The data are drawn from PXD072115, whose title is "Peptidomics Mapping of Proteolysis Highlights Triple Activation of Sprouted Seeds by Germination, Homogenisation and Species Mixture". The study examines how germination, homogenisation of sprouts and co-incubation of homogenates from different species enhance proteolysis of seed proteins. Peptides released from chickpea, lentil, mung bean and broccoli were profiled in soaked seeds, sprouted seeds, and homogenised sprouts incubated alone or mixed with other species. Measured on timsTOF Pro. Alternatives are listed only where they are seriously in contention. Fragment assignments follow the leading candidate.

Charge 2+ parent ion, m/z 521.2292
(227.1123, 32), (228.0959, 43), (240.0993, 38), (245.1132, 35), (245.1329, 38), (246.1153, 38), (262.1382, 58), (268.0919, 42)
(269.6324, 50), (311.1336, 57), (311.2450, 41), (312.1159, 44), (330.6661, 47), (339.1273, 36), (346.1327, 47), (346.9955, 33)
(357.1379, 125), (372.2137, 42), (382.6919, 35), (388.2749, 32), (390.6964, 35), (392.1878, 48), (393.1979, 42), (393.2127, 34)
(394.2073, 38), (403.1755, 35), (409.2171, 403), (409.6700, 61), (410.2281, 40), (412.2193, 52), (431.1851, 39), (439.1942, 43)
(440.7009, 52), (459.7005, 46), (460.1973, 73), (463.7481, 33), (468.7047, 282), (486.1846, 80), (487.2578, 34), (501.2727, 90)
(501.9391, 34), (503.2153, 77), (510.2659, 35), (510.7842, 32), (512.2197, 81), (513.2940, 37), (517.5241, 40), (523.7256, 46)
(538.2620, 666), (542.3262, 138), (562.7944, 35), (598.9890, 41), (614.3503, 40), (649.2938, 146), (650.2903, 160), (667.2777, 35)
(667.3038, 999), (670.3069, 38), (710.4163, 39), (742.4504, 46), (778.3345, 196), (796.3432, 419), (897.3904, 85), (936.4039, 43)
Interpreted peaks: b_3-18 at 228.0959, y_4^2 at 269.6324, b_4-18 at 357.1379, y_3-17 at 392.1878, y_3 at 409.2171, y_8-18^2 at 468.7047, b_5-18 at 486.1846, precursor-18^2 at 512.2197, y_4 at 538.2620, y_5-18 at 649.2938, y_5 at 667.3038, y_6-18 at 778.3345, y_6 at 796.3432, y_7 at 897.3904, y_8-18 at 936.4039
Likeliest peptide: SGTEEEYAR
Estimated confidence: near certain
Formula: C42H64N12O19; Theoretical neutral mass: 1040.4411 Da; Mass error: +2.7 ppm; Bonds covered: 5 of 8; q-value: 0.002; Protein: Late embryogenesis abundant protein At3g53040 (LOC101492177, A0A1S3E2A8); Residues: 246-254; Species: Cicer arietinum; Measured neutral mass: 1040.444 Da; Residues whose order the peaks leave open: S1-G2, Y7-R9